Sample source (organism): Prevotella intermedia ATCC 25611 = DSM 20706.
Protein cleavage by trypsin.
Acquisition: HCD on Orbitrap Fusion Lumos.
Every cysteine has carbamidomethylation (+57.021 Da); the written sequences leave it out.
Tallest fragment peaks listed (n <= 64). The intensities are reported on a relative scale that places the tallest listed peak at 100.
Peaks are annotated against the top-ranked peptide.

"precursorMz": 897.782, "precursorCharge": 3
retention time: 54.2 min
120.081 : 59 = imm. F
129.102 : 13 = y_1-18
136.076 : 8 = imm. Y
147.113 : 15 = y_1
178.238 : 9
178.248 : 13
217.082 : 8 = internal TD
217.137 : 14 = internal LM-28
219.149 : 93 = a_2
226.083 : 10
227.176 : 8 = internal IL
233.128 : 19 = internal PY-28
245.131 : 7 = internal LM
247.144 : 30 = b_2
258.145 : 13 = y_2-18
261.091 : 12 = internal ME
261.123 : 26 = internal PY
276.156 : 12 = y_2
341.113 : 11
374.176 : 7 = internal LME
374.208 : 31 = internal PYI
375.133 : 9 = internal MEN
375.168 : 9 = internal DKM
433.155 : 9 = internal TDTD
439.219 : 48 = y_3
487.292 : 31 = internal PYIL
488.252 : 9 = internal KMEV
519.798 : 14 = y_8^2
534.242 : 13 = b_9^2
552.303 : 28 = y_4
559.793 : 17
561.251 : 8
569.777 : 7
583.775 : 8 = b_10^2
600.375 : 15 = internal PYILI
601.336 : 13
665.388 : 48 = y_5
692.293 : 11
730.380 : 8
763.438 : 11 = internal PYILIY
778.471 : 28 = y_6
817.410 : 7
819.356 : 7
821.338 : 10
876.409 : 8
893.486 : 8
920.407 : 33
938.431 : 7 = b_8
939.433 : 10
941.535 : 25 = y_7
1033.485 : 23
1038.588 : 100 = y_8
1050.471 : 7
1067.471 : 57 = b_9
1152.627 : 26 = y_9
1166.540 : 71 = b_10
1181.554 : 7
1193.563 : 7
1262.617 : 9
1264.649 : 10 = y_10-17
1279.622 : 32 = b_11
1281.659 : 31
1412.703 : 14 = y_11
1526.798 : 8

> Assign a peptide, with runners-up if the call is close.
FVTDTDKMEVLMENPYILIYEK
Probability: 99%